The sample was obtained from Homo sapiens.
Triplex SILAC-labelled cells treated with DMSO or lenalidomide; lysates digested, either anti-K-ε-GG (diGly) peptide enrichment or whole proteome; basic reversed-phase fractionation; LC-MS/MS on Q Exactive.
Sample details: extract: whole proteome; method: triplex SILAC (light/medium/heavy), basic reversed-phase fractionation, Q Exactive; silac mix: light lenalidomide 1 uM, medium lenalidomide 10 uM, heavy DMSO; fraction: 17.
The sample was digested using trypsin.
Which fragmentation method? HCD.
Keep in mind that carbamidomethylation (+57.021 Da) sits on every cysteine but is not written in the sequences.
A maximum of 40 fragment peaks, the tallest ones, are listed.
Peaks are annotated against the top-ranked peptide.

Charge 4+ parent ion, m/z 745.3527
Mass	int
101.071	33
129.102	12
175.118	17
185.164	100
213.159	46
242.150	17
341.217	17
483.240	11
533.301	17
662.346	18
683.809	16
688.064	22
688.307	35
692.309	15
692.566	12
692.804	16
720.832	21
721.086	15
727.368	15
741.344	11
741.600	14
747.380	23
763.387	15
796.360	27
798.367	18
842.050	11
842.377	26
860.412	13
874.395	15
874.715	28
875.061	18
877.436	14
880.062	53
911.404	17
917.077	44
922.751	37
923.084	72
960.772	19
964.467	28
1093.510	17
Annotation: {"y_1 +R": 175.118, "y_4 +ETK": 533.301, "y_5 +E": 662.346, "y_6 +T": 763.387, "y_7 +N": 877.436, "y_8 +S": 964.467, "y_9 +E": 1093.510, "y_14 2+": 796.360, "y_15 2+ +K": 860.412, "y_20 3+": 798.367, "y_21 3+ +M": 842.050, "y_22 3+ +N": 880.062, "y_23 3+ +Q": 922.751, "y_23 4+": 692.309, "b_2 +VL": 213.159, "b_3 +Q": 341.217, "a_2": 185.164, "internal LQ": 242.150, "Q immonium": 101.071, "y_23 4+ isotope": 692.566, "y_21 3+ isotope": 842.377, "y_23 3+ isotope": 923.084}
Best candidate: VLQNMEQCQKKPENSAESNTEETKR (0.99)
PTMs: only the fixed ones | Theoretical neutral mass: 2977.3869 Da | Protein's organism: Homo sapiens | Order not shown by the fragments: V1-L2, E6-K10, P12-A16, E22-K24